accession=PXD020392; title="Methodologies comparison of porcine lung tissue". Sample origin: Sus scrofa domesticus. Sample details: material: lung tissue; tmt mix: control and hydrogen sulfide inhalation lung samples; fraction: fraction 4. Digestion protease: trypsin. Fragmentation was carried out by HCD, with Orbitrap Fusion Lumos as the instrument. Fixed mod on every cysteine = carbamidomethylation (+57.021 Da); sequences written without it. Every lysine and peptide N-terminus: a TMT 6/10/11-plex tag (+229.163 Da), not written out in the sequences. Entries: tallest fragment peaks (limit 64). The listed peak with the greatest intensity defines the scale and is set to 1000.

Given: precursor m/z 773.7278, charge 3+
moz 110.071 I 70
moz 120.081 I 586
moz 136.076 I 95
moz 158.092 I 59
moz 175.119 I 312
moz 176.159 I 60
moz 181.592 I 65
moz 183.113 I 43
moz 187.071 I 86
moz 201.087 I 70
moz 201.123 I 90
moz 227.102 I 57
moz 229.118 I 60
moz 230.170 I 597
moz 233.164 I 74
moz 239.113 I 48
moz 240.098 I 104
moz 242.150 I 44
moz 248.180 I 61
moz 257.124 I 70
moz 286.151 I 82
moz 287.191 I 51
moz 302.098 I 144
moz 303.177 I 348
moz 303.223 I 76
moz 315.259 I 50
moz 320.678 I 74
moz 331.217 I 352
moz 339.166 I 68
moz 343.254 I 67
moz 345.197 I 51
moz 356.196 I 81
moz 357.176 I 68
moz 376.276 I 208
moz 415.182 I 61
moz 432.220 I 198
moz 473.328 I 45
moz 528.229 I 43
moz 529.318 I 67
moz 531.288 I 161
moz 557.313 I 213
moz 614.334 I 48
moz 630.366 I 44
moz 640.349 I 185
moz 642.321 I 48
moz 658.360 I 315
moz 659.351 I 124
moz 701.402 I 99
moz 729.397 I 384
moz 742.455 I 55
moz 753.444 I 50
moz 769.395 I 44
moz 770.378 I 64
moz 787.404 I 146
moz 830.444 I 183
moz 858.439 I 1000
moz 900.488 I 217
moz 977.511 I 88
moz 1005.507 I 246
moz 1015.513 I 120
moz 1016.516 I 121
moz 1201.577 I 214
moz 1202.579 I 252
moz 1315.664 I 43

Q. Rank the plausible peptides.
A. {"TPETAEFLGEDLQQVEQR": "99%"}

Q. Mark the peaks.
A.
| m/z | ion |
|---|---|
| 858.439 | b6+ |
| 230.170 | cleaved tag |
| 120.081 | imm. F |
| 729.397 | b5+ |
| 331.217 | b1+ |
| 303.177 | y2+ |
| 658.360 | b4+ |
| 175.119 | y1+ |
| 1202.579 | y10+ iso1 |
| 1005.507 | b7+ |
| 900.488 | y7+ |
| 1201.577 | y10+ |
| 557.313 | b3+ |
| 432.220 | y3+ |
| 640.349 | b4-H2O+ |
| 830.444 | a6+ |
| 531.288 | y4+ |
| 787.404 | y6+ |
| 302.098 | int. GED |
| 659.351 | y5+ |
| 1016.516 | y8+ iso1 |
| 1015.513 | y8+ |
| 701.402 | a5+ |
| 201.123 | int. DL-CO |
| 977.511 | a7+ |
| 187.071 | int. GE |
| 286.151 | y2-NH3+ |
| 303.223 | a1+ |
| 201.087 | int. AE |
| 257.124 | int. QQ |
| 357.176 | int. DLQ |
| 529.318 | a3+ |
| 770.378 | y6-NH3+ |
| 415.182 | int. LGED |
| 229.118 | int. DL |
| 158.092 | y1-NH3+ |
| 227.102 | int. PE |
| 642.321 | y5-NH3+ |
| 630.366 | a4+ |
| 769.395 | y6-H2O+ |
| 242.150 | int. LQ |
| 528.229 | int. PETAE |